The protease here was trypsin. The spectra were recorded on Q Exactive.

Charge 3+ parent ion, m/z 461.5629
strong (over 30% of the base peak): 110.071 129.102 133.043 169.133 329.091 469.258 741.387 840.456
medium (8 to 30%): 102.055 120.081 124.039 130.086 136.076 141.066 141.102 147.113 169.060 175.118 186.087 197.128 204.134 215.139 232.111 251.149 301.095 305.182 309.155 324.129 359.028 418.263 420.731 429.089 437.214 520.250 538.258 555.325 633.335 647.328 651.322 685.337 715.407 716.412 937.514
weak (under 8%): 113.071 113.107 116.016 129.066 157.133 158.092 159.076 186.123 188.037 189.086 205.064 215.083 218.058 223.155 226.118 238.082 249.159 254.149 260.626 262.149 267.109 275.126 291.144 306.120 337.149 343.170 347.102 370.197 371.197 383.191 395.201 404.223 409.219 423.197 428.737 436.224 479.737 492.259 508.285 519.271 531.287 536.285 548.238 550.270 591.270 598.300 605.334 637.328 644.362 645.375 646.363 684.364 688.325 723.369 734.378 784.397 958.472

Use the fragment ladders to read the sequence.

At charge 3+, a precursor m/z of 461.5629 gives a neutral mass of 1381.667 Da.

y ions in order from the C-terminus, measured from water plus a proton (19.018):
y1 147.113: +128.095 = K
y2 204.134: +57.021 = G
y3 305.182: +101.048 = T
y4 418.263: +113.081 = L/I
y5 555.325: +137.062 = H
y6 684.364: +129.039 = E
y7 741.387: +57.023 = G
y8 840.456: +99.069 = V
y9 937.514: +97.058 = P
From the last y ion to the intact peptide (MH+): 445.16 = a gap, not read here

Partial sequence: <445.16>PVGEHLTGK. L stands for leucine or isoleucine, which have the same mass.

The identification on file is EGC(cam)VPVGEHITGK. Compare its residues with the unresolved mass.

EGC(cam)V accounts for the 445.16 gap (calc. 445.163).
The peptide's calculated mass is 1381.666 Da.

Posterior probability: 99%
Peak assignments: a1+ 102.055; imm. H 110.071; y1-H2O+ 129.102; y1-NH3+ 130.086; imm. C(cam) 133.043; y1+ 147.113; a2+ 159.076; b2-H2O+ 169.060; y2-H2O+ 186.123; y2+ 204.134; int PVG 254.149; y3+ 305.182; int GEH-H2O 306.120; int GEH 324.129; b3-H2O+ 329.091; b3+ 347.102; y7++ 371.197; int PVGE 383.191; int HITG 409.219; y4+ 418.263; y8++ 420.731; int VGEH 423.197; int GEHI 437.214; y9++ 469.258; int PVGEH 520.250; y5+ 555.325; int PVGEHI 633.335; y6+ 684.364; y7+ 741.387; y8+ 840.456; y9+ 937.514